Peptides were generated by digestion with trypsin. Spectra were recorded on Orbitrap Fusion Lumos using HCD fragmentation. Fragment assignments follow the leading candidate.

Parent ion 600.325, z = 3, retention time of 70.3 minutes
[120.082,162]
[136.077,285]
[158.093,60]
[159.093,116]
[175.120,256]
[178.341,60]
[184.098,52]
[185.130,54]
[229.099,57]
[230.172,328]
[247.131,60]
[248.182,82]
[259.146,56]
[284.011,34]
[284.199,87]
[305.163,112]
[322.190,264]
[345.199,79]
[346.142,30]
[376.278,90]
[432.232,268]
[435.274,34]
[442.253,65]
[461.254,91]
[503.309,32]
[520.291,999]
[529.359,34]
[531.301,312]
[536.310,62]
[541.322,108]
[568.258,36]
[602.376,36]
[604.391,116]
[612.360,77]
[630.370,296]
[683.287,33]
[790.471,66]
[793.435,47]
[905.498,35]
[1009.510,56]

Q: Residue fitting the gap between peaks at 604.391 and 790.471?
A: The spacing comes out at 186.080. That corresponds to tryptophan (W), residue mass 186.079.

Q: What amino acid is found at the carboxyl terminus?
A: The residue is lysine (K).

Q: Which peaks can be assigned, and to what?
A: y(1) +K(+229.16) (376.278), y(2) +K(+100.02) (604.391), y(3) +W (790.471), y(4) +D (905.498), b(2) +(+229.16)-SD (432.232), b(3) +V (531.301), b(4) +V (630.370), b(5) +Y (793.435), b(7) +TD (1009.510), b(4)-H2O (612.360), a(3) (503.309), a(4) (602.376), Imm-Y (136.077), Imm-W (159.093), tag ion (230.172)

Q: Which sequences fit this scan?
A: (+229.16)-SDVVYTDWK(+100.02)K(+229.16) - fairly confident

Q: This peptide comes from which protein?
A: Alpha-1-acid glycoprotein 1 (ORM1, P02763, Homo sapiens), residues 171 to 180.

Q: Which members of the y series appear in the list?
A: y1, y2, y3 and y4.

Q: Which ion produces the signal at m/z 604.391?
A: You are looking at y(2) at m/z 604.391, which corresponds to the last 2 residues (KK), charge 1+.